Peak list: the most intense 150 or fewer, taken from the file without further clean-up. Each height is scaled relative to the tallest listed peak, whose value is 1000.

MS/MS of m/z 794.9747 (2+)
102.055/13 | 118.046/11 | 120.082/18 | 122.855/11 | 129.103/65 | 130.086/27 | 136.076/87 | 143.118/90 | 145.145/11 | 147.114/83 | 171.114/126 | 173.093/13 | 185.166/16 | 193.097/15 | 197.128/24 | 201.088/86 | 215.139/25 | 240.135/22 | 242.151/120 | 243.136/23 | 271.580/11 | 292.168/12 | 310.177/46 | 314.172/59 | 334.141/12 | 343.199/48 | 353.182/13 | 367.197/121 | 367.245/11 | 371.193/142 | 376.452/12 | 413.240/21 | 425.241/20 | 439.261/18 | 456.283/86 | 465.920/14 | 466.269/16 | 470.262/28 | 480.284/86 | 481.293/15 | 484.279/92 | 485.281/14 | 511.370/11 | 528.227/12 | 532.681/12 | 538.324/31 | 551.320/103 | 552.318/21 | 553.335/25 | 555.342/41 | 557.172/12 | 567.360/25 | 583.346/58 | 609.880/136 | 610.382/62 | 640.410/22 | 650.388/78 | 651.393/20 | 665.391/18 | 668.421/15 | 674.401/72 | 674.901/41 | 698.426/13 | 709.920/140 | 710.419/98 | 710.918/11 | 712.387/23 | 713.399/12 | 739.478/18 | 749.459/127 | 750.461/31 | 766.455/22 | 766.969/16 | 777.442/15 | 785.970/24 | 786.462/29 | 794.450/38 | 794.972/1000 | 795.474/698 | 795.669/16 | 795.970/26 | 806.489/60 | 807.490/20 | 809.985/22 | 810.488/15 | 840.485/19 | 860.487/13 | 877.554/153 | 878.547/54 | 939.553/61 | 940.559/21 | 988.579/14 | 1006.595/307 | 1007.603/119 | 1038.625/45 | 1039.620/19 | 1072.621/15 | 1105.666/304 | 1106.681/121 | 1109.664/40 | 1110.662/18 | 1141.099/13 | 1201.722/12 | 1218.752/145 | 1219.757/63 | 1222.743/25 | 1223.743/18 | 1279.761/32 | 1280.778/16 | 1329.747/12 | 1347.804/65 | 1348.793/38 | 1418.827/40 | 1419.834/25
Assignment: GLAELVEKVVALGYK (confidence 0.99)
Modified residues: none
Elemental formula: C74H125N17O21
Monoisotopic mass: 1587.9236 Da
Share of listed intensity explained: 86%
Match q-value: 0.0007
Specificity: one end was not made by the enzyme
Annotation: imm E (102.06), y1-H2O (129.10), y1-NH3 (130.09), imm Y (136.08), a2 (143.12), y1 (147.11), b2 (171.11), AE-CO internal (173.09), AE internal (201.09), EL-CO internal (215.14), b3 (242.15), EL internal (243.14), y2-H2O (292.17), y2 (310.18), LAE internal (314.17), a4 (343.20), b4-H2O (353.18), y3 (367.20), b4 (371.19), AELV internal (413.24), a5 (456.28), b5-H2O (466.27), y4 (480.28), b5 (484.28), b5+i (485.28), y5 (551.32), y10(2+) (553.34), b6 (583.35), y11(2+) (609.88), y11(2+)+i (610.38), y6 (650.39), y6+i (651.39), y12-H2O(2+) (665.39), y12(2+) (674.40), y12(2+)+i (674.90), y13(2+) (709.92), y13(2+)+i (710.42), y13(2+)+2i (710.92), b7 (712.39), y7 (749.46), y7+i (750.46), y14(2+) (766.46), precursor-H2O(2+) (785.97), precursor-NH3(2+) (786.46), precursor(2+) (794.97), precursor(2+)+i (795.47), precursor(2+)+2i (795.97), b8 (840.49), y8 (877.55), b9 (939.55), b9+i (940.56), y9-H2O (988.58), y9 (1006.60), y9+i (1007.60), b10 (1038.63), b10+i (1039.62), y10 (1105.67), b11 (1109.66), b11+i (1110.66), y11-NH3 (1201.72), y11 (1218.75), y11+i (1219.76), b12 (1222.74), b12+i (1223.74), b13 (1279.76), y12 (1347.80), y13 (1418.83), y13+i (1419.83)

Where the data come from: The sample material stems from Desulfofundulus sp. TPOSR. Sample details: strain: TPOSR (DSM 110707); genome: GCF_011393055.1; material: cells; treatment: lactate (20 mM) as electron donor; time: mid-exponential phase. Proteolysis: trypsin. Setup: Orbitrap Exploris 480, HCD.